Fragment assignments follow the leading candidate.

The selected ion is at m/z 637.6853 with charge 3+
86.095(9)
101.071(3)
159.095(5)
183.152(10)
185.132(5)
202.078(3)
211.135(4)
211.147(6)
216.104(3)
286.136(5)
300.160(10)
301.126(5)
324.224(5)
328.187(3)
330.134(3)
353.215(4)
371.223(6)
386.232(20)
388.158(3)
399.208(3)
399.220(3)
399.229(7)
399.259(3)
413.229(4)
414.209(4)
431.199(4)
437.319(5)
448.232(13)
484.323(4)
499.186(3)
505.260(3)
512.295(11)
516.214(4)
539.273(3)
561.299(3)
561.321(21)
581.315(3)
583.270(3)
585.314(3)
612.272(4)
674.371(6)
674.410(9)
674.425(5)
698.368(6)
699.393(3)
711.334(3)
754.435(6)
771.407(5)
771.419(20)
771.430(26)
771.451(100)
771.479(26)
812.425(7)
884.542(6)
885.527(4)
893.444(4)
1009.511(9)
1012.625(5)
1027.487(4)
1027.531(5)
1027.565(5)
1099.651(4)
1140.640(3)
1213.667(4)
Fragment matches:
immonium L/I	86.095
immonium Q	101.071
b2	185.132
y3-NH3^2	216.104
b3	300.160
int(DVL)	328.187
y6^2	386.232
b4	399.220
y3-NH3	431.199
y3	448.232
y4	561.321
y5	674.410
y6-NH3	754.435
y6	771.451
b7	812.425
y7	884.542
b9-H2O	1009.511
b9	1027.531
y10	1213.667
Best match: LADVLWNSQIPLLIC(cam)R (high)
Molecular formula: C87H143N23O23S
Mass error: -5.6 ppm
Intensity explained: 48%
Bonds covered: 10 of 15
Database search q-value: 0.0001

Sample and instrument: The sample derives from Homo sapiens. Sample conditions: strain: induced pluripotent stem cell line 606A1, passage 46; material: cell lysate. Enzymatic digestion was performed using trypsin. The instrument in this experiment was TripleTOF 5600.